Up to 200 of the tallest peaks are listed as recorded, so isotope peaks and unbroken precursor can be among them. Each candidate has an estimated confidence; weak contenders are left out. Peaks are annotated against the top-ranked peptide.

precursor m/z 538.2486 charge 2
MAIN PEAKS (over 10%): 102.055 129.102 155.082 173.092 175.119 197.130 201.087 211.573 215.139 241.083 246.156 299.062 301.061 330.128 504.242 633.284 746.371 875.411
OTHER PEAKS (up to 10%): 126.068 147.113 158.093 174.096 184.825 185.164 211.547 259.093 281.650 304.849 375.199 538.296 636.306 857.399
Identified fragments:
imm. E: 102.055
y1-NH3: 158.093
a2: 173.092
a2 isotope: 174.096
y1: 175.119
b2: 201.087
internal EE-H2O: 241.083
y2: 246.156
internal EE: 259.093
b3: 330.128
y3: 375.199
y4: 504.242
y5: 633.284
y6: 746.371
y7-H2O: 857.399
y7: 875.411
Leading candidate: AEEIEEEAR
Confidence: almost certain, 99%
Could also be: nothing close
Elemental formula: C43H70N12O20 | Theoretical neutral mass: 1074.4829 Da | Precursor mass error: -0.3 ppm | Share of listed intensity explained: 77% | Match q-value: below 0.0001 | Source protein: Global transcriptional regulator CodY (codY, P39779) | Organism: Bacillus subtilis | Order not shown by the fragments: A1-E2

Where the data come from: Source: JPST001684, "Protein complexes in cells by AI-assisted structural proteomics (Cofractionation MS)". The sample originates from Bacillus subtilis subsp. subtilis str. 168. Recorded for this sample: strain: 168. The peptides come from proteins digested with trypsin. Instrument for these spectra: Q Exactive.